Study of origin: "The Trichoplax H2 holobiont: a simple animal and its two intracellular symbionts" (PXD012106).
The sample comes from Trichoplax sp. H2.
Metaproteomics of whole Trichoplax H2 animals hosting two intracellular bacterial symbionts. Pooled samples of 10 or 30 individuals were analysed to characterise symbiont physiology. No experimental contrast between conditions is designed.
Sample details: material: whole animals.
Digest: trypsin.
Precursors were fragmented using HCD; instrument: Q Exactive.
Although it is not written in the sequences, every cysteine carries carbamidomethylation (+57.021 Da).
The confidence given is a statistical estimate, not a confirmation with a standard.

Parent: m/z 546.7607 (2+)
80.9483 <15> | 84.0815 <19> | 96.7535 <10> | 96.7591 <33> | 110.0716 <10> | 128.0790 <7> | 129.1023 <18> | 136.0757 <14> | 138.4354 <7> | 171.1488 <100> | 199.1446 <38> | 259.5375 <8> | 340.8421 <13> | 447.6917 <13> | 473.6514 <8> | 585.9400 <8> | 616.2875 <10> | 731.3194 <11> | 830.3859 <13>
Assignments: a2 = 171.1488 | b2 = 199.1446 | imm(K-NH3) = 84.0815 | y1-H2O = 129.1023 | imm(Y) = 136.0757 | y7++ = 447.6917 | y6 = 731.3194 | y5 = 616.2875 | imm(H) = 110.0716
ID: VVYDHGQM[Oxidation]K (fairly confident)
Calculated monoisotopic mass: 1091.5070 Da
Share of listed intensity explained: 66%
Cleavages seen: 3 of 8
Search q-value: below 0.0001
Residues the ladder does not order: H5-K9